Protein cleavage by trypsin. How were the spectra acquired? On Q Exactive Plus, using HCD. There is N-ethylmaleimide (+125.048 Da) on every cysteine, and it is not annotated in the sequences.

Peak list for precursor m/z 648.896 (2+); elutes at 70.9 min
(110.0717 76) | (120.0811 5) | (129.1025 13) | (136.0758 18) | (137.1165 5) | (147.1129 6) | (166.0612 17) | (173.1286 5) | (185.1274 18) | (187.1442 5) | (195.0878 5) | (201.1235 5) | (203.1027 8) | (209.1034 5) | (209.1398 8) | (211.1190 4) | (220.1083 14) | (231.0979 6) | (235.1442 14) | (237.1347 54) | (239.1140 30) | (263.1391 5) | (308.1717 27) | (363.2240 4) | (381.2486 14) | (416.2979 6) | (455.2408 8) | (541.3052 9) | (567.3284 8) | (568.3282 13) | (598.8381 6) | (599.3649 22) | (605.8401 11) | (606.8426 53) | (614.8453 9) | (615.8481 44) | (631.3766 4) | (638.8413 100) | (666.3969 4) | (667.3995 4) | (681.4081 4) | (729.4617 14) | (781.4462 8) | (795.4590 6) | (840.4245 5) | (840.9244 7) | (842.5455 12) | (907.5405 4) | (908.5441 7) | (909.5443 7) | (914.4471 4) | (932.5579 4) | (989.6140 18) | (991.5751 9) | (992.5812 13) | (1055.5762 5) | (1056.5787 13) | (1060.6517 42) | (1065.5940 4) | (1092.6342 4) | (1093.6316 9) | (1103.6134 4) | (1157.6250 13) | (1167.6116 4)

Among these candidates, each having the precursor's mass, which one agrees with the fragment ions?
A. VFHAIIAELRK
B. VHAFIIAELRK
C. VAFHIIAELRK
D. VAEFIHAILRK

Pick B, VHAFIIAELRK. Matched b and y ions per candidate: 8 for A, 12 for B, 8 for C and 3 for D.

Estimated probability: 99%
Ions assigned: 110.0717 imm(H); 120.0811 imm(F); 129.1025 y1-H2O; 147.1129 y1; 209.1398 a2; 237.1347 b2; 308.1717 b3; 416.2979 y3; 455.2408 b4; 567.3284 b10-NH3++; 568.3282 b5; 599.3649 y10++; 681.4081 b6; 729.4617 y6; 842.5455 y7; 989.6140 y8; 1060.6517 y9